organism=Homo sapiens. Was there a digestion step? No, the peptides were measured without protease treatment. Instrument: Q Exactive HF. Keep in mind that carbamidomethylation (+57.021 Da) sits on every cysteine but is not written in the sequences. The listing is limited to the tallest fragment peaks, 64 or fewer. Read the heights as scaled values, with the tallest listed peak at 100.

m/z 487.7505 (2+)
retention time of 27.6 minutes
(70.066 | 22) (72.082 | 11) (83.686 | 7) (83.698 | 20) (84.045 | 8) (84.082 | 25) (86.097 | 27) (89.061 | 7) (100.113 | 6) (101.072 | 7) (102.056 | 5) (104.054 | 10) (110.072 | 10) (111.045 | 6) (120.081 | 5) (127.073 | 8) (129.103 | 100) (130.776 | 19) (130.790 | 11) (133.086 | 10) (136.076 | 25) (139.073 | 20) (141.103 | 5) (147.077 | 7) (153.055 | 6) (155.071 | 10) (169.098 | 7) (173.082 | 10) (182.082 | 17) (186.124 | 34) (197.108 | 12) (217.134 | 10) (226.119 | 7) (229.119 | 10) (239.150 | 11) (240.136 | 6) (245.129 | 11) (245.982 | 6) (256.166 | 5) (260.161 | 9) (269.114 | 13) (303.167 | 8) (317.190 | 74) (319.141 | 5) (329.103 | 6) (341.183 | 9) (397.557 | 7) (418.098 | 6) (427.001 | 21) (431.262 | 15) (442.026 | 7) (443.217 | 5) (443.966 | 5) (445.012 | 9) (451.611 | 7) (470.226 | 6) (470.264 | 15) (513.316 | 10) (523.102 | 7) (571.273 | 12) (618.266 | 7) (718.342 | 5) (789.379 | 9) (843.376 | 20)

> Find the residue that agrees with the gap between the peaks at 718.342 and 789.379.
Difference 71.037, in line with alanine (A) (residue mass 71.037).

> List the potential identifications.
GKAFSSKSY - high

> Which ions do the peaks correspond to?
* 186.124 = b2
* 136.076 = immonium Y
* 84.082 = immonium K-NH3
* 182.082 = y1
* 269.114 = y2
* 571.273 = y5
* 239.150 = b3-H2O
* 789.379 = y7
* 169.098 = b2-NH3
* 240.136 = b3-NH3
* 718.342 = y6
* 120.081 = immonium F

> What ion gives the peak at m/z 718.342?
The signal at m/z 718.342 is annotated y6: the last 6 residues (FSSKSY), charge 1+.

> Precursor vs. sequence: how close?
Theoretical m/z = 487.7507, thus error = -0.5 ppm.